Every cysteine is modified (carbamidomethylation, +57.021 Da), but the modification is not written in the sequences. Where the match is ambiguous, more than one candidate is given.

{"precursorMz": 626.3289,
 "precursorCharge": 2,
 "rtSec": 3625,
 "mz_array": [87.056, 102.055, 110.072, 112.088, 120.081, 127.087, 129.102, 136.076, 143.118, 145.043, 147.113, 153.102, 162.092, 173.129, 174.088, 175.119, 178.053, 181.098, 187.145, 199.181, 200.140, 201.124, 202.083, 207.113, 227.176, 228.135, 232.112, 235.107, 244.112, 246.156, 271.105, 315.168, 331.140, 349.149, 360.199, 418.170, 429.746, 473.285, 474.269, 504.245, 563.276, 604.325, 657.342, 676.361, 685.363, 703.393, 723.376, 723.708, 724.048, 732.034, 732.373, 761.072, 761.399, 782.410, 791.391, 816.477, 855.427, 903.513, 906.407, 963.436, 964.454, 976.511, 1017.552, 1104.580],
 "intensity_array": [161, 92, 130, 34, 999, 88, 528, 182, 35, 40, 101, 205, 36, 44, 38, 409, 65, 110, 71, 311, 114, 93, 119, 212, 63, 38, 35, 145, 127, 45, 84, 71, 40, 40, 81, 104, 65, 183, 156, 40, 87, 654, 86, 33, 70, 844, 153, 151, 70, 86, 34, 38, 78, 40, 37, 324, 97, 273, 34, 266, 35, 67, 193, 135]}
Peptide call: FSNSLVMLNAR [almost certain, 99%]
Chemical formula: C54H90N16O16S
Mass error: -0.7 ppm
Explained intensity: 57%
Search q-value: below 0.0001
Protein: Uncharacterized protein (DPMN_072742, A0A9D4HCS7)
Residues: 66-76
Organism: Dreissena polymorpha
Observed mass: 1250.643 Da
Residues the ladder does not order: none
Peak annotations: F immonium (120.081) | y6 (703.393) | y5 (604.325) | y1 (175.119) | y7 (816.477) | y8 (903.513) | a2 (207.113) | y9 (1017.552) | y4 (473.285) | N immonium (87.056) | b2 (235.107) | y10 (1104.580) | int(SN) (202.083) | int(LN-28) (200.140) | b4-18 (418.170) | int(SL) (201.124) | y3 (360.199) | int(NSL) (315.168) | y2 (246.156) | int(SL-28) (173.129) | b3-18 (331.140) | b3 (349.149) | int(SN-28) (174.088) | int(LN) (228.135) | R-17 immonium (112.088)

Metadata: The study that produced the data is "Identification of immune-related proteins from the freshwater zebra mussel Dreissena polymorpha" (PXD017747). organism=Dreissena polymorpha. Digestion was done with trypsin. Spectra were acquired on Q Exactive HF.